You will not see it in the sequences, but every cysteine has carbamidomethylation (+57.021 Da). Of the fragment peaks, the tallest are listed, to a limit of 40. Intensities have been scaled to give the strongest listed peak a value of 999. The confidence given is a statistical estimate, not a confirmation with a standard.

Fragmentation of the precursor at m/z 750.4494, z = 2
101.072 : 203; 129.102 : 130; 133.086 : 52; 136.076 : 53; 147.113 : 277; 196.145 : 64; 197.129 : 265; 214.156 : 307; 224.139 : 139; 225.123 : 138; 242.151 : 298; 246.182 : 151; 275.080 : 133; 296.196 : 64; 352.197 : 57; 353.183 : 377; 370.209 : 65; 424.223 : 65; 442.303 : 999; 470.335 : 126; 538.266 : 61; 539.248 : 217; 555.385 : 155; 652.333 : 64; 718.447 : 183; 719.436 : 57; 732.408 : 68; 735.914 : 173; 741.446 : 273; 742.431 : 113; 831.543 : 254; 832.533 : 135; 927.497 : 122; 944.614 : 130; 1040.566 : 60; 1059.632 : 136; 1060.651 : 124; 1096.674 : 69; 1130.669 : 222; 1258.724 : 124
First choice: QLQADILYIPVVK
Est. probability: 0.99
PTMs: none
Precursor error: +5.6 ppm
Explained intensity: 83%
Annotated peaks: a1 (101.072), y1-H2O (129.102), imm. Y (136.076), y1 (147.113), internal-PV (197.129), a2 (214.156), b2-H2O (224.139), b2-NH3 (225.123), b2 (242.151), y2 (246.182), internal-PVV (296.196), b3-H2O (352.197), b3-NH3 (353.183), b3 (370.209), b4-NH3 (424.223), y4 (442.303), b5-H2O (538.266), b5-NH3 (539.248), y5 (555.385), b6-NH3 (652.333), y6 (718.447), precursor-H2O(2+) (741.446), y7 (831.543), b8-H2O (927.497), y8 (944.614), b9-H2O (1040.566), y9 (1059.632), y10 (1130.669), y11 (1258.724)

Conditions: The origin of the sample is Homo sapiens. The sample: material: colorectal tissue, microdissected cells (FFPE); clinical group: cancer. Which fragmentation method? HCD.